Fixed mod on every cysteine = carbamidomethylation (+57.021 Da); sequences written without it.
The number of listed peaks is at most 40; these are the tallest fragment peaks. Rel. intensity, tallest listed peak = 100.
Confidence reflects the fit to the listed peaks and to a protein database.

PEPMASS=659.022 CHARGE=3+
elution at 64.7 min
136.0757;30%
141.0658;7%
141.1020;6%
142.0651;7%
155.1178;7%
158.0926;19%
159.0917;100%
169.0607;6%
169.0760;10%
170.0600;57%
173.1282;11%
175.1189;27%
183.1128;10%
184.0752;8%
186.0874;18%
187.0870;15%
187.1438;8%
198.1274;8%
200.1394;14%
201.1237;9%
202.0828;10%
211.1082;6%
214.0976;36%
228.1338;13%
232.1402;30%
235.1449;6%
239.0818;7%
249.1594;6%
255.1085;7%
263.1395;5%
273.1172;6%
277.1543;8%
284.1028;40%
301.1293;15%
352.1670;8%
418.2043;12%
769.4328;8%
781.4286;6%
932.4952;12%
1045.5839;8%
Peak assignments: 175.1189: y1 | 232.1402: y2 | 418.2043: y4 | 781.4286: y14++ | 301.1293: b2 | 158.0926: y1-NH3 | 769.4328: y7-NH3 | 932.4952: y8-NH3 | 1045.5839: y9-NH3 | 284.1028: b2-NH3 | 173.1282: int(SL-CO) | 183.1128: int(SL-H2O) | 186.0874: int(NA) | 200.1394: int(NI-CO) | 201.1237: int(SL) | 202.0828: int(NS) | 228.1338: int(NI) | 235.1449: int(YV-CO) | 249.1594: int(LY-CO) | 255.1085: int(ANS-H2O) | 263.1395: int(YV) | 273.1172: int(ANS) | 277.1543: int(LY) | 136.0757: imm(Y) | 159.0917: imm(W)
Peptide: WNINANSLLYVIRGEGR (probable)
PTMs: none | Chemical formula: C88H139N27O25 | Theoretical neutral mass: 1974.0435 Da | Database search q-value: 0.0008 | Observed mass: 1974.044 Da | Specificity: one end was not made by the enzyme | Order not fixed by the main ion series: W1-N2, N4-R13, G14-E15

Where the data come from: Protease: trypsin. The fragments were produced by HCD.